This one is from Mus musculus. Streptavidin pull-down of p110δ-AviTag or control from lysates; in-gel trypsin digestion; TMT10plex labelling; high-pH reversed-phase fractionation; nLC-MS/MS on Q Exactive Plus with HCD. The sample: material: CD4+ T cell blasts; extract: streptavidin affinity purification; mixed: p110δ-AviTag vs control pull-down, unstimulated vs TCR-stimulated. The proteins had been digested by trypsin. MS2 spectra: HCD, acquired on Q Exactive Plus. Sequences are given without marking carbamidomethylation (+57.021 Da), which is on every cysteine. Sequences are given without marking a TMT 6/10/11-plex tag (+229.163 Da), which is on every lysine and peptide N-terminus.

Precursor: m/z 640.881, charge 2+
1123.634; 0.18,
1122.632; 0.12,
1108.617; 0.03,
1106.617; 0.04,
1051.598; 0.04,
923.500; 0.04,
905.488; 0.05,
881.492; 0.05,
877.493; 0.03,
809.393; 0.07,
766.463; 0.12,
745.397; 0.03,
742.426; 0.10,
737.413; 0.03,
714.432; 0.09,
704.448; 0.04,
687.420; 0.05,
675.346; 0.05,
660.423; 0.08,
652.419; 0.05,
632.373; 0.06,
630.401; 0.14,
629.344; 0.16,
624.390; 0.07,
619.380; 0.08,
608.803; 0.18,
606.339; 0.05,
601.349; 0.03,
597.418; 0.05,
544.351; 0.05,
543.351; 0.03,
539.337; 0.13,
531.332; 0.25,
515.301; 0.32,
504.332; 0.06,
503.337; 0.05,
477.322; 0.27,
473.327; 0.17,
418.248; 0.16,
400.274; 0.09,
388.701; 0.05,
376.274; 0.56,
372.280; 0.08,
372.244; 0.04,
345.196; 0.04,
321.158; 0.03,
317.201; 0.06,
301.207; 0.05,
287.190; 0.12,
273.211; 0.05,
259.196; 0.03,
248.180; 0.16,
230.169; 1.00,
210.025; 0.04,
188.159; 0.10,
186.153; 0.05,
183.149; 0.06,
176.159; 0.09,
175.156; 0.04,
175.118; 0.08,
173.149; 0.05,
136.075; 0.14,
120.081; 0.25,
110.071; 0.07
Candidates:
1) GLDNLYK - 95%
Modified residues: only the fixed ones
Calculated monoisotopic mass: 1279.7542 Da
Matched intensity: 46%
Backbone bonds with an ion: 6 of 6
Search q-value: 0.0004
Stretches of unproven order: none
Annotated peaks: {"376.274": "y1", "539.337": "y2", "652.419": "y3", "766.463": "y4", "881.492": "y5", "287.190": "b1", "400.274": "b2", "515.301": "b3", "629.344": "b4", "742.426": "b5", "905.488": "b6", "259.196": "a1", "372.280": "a2", "601.349": "a4", "714.432": "a5", "877.493": "a6", "632.373": "prec-NH3 2+", "136.075": "Y immonium", "230.169": "tag ion"}